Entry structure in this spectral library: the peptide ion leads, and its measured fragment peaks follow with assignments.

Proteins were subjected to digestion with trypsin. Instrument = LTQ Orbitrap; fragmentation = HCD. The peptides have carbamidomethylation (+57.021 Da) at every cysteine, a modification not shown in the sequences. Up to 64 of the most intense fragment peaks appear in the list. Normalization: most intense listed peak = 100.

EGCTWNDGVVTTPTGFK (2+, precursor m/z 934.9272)
131.117=18%, 133.043=7% "C(cam) immonium",
178.289=13%, 185.092=6%,
225.122=14%, 242.149=37%,
254.113=11%, 272.121=5% "DGV internal",
319.161=6%, 323.135=6%,
329.092=16% "b(3)-H2O", 339.129=16%,
341.145=17%, 347.100=10% "b(3)",
357.140=8%, 359.156=11%,
369.223=29%, 385.171=9%,
403.184=8%, 430.139=13% "b(4)-H2O",
549.302=69% "y(5)", 588.225=7%,
598.205=12%, 613.344=75%,
616.217=13% "b(5)-H2O", 634.815=8%,
650.351=27% "y(6)", 656.285=8%,
677.829=8%, 728.368=12%,
751.397=35% "y(7)", 796.384=6%,
804.880=9%, 813.890=100%,
850.466=50% "y(8)", 868.908=5%,
880.925=10%, 903.462=7%,
925.437=5%, 926.450=7%,
928.482=7%, 949.539=8% "y(9)",
1006.555=43% "y(10)", 1014.435=23%,
1042.536=9%, 1100.512=6%,
1121.578=32% "y(11)", 1144.527=6%,
1218.603=7% "y(12)-NH3", 1221.627=11%,
1235.623=49% "y(12)", 1258.539=6%,
1259.564=6%, 1268.624=55%,
1290.651=7%, 1352.651=9%,
1354.648=15%, 1355.649=20%,
1421.702=21% "y(13)", 1442.676=13%,
1522.751=9% "y(14)", 1529.704=7%,
1626.771=50%, 1627.774=62%
Confidence: confident, 99%

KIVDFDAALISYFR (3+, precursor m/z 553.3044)
120.080=7% "F immonium", 129.102=6%,
134.057=2%, 136.075=3% "Y immonium",
153.480=2%, 157.133=5%,
158.091=2% "y(1)-NH3", 173.128=2% "IS-CO internal",
175.118=10% "y(1)", 196.103=2%,
197.164=3%, 199.180=8% "LI-CO internal",
201.123=5% "IS internal", 223.108=3%,
227.173=3% "LI internal", 242.182=2%,
305.161=8% "y(2)-NH3", 308.225=5%,
322.186=6% "y(2)", 327.200=3%,
339.703=3%, 340.207=4%,
355.196=5%, 449.165=5% "DFDA internal",
456.284=6% "b(4)", 485.250=21% "y(3)",
492.290=3%, 520.204=5%,
572.281=100% "y(4)", 603.346=4% "b(5)",
606.198=3%, 619.267=5%,
668.337=3% "y(5)-NH3", 678.403=7%,
685.366=73% "y(5)", 713.829=3%,
718.375=19% "b(6)", 732.362=3%,
789.413=27% "b(7)", 791.438=3%,
798.448=27% "y(6)", 832.458=6% "a(8)",
842.445=3% "b(8)-H2O", 860.451=54% "b(8)",
869.498=6%, 920.498=3%,
973.532=27% "b(9)"
Confidence: confident, 99%

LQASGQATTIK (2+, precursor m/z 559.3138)
110.071=3%, 129.102=6% "y(1)-H2O",
130.086=2% "y(1)-NH3", 131.118=25%,
136.076=3%, 141.102=2%,
143.081=2%, 147.112=5% "y(1)",
155.081=2%, 175.119=3%,
187.144=2%, 200.103=2% "QA internal",
208.096=4%, 214.155=2% "a(2)",
225.123=15% "b(2)-NH3", 226.154=3%,
242.150=45% "b(2)", 260.197=2% "y(2)",
273.119=2% "SGQ internal", 279.135=2%,
290.146=4%, 313.187=10% "b(3)",
344.155=3% "QASG internal", 361.244=5% "y(3)",
403.224=2% "y(8)++", 415.192=2%,
455.190=2%, 462.292=7% "y(4)",
493.767=13% "y(10)-H2O++", 502.769=2% "y(10)++",
516.246=2%, 528.237=2%,
533.329=8% "y(5)", 541.795=4%,
542.287=3%, 550.285=2%,
550.796=2% "parent-NH3++", 551.782=3%,
551.948=2%, 556.282=2%,
581.275=3%, 599.280=4%,
601.288=2%, 617.292=2%,
621.306=2%, 641.327=2%,
653.122=2%, 661.387=3% "y(6)",
694.349=3%, 708.319=2%,
710.293=2%, 712.358=4%,
718.409=12% "y(7)", 722.849=2%,
805.440=30% "y(8)", 816.410=3%,
836.326=2%, 840.437=2%,
853.342=6%, 858.466=5% "y(9)-H2O",
876.477=100% "y(9)", 984.385=2%,
987.510=12% "y(10)-NH3", 1004.529=3% "y(10)"
Confidence: confident, 99%

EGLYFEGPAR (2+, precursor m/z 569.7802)
110.071=9%, 120.080=7% "F immonium",
129.102=9%, 136.075=72% "Y immonium",
143.118=5%, 145.097=5%,
147.113=7%, 159.091=36%,
175.118=10% "y(1)", 187.071=7% "b(2)",
202.086=5%, 207.112=7%,
212.103=4%, 232.140=8%,
237.133=5%, 246.156=16% "y(2)",
251.150=4%, 265.118=57%,
280.140=10%, 283.141=4%,
293.113=33%, 300.155=6% "b(3)",
302.114=6%, 369.223=5%,
375.197=5%, 393.225=4%,
400.229=16% "y(4)", 415.193=13%,
417.211=5%, 445.212=4% "b(4)-H2O",
446.234=31%, 471.380=4%,
476.736=9%, 482.269=5%,
485.248=4%, 497.758=6%,
498.261=15%, 501.240=5%,
502.240=5%, 529.272=18% "y(5)",
539.327=7%, 545.303=31%,
547.794=8%, 551.782=4%,
560.295=7%, 615.341=7%,
616.330=4%, 660.329=46%,
676.338=31% "y(6)", 743.367=4%,
744.366=10%, 745.367=11%,
770.915=6%, 783.418=11%,
839.401=21% "y(7)", 846.407=100%,
857.449=5%, 858.452=16%,
904.451=5%, 957.435=6%,
969.490=7%, 975.449=19%,
984.490=6%, 1102.538=4%
Confidence: confident, 99%

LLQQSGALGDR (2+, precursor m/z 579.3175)
110.071=7%, 120.081=5%,
129.066=5% "GA internal", 129.102=15%,
136.075=10%, 146.092=6%,
147.112=6%, 175.119=25% "y(1)",
195.087=8%, 199.180=66% "a(2)",
211.120=5%, 212.102=6%,
222.087=7%, 226.118=6%,
227.175=25% "b(2)", 239.114=27%,
240.097=11%, 242.149=18% "LQ internal",
257.124=15% "QQ internal", 271.157=7%,
341.218=5%, 347.167=29% "y(3)",
348.194=10%, 355.071=8%,
355.234=18% "b(3)", 357.068=10%,
384.152=7%, 415.206=16%,
440.233=5%, 444.254=6%,
448.714=12%, 455.189=11%,
457.228=76% "y(9)-H2O++", 460.250=28% "y(4)",
466.229=19% "y(9)++", 474.267=6%,
475.004=8%, 514.262=7% "y(5)-NH3",
517.027=5%, 531.290=11% "y(5)",
562.336=8%, 569.782=7%,
570.290=8%, 588.309=47% "y(6)",
598.331=7%, 603.311=6%,
675.342=89% "y(7)", 693.351=6%,
695.384=17%, 708.901=12%,
719.378=6%, 722.418=10%,
737.356=6%, 763.359=5%,
785.395=11% "y(8)-H2O", 786.378=16% "y(8)-NH3",
803.400=100% "y(8)", 829.403=20%,
913.449=10% "y(9)-H2O", 914.432=32% "y(9)-NH3",
917.463=11%, 918.465=56%,
931.457=74% "y(9)", 1044.543=9% "y(10)"
Confidence: confident, 99%

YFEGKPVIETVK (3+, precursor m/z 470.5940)
110.071=8%, 119.048=4%,
120.080=36% "F immonium", 129.102=52% "y(1)-H2O",
130.086=11% "y(1)-NH3", 136.075=100% "Y immonium",
147.043=3%, 147.112=17% "y(1)",
157.133=5%, 169.133=4% "PV-CO internal",
173.128=5%, 175.118=6%,
186.123=21% "GK internal", 197.128=4% "PV internal",
199.180=11%, 219.149=4%,
227.175=11%, 229.154=9% "y(2)-NH3",
233.164=7%, 234.123=5%,
244.165=4%, 246.180=4% "y(2)",
249.122=7% "FE-CO internal", 277.117=5% "FE internal",
283.143=35% "a(2)", 297.155=5%,
307.174=7%, 310.212=3% "PVI internal",
311.139=6% "b(2)", 347.227=5% "y(3)",
369.182=4%, 393.241=8% "y(7)++",
425.257=4%, 439.257=4% "PVIE internal",
453.225=3%, 476.271=6% "y(4)",
507.589=4%, 522.291=4%,
533.245=8%, 540.303=4% "PVIET internal",
540.613=4%, 540.941=6%,
541.314=16% "y(10)-H2O++", 550.322=5% "y(10)++",
552.806=5%, 553.306=6%,
589.354=9% "y(5)", 613.340=21%,
621.360=6%, 623.854=12% "y(11)++",
647.311=6%, 680.315=7%,
688.420=5% "y(6)", 712.410=9%,
739.368=6%, 755.371=3%,
760.876=8%, 775.463=3%,
785.476=59% "y(7)", 793.396=5%,
826.405=4%, 970.594=5% "y(9)",
1036.485=4%, 1165.516=3%
Confidence: confident, 99%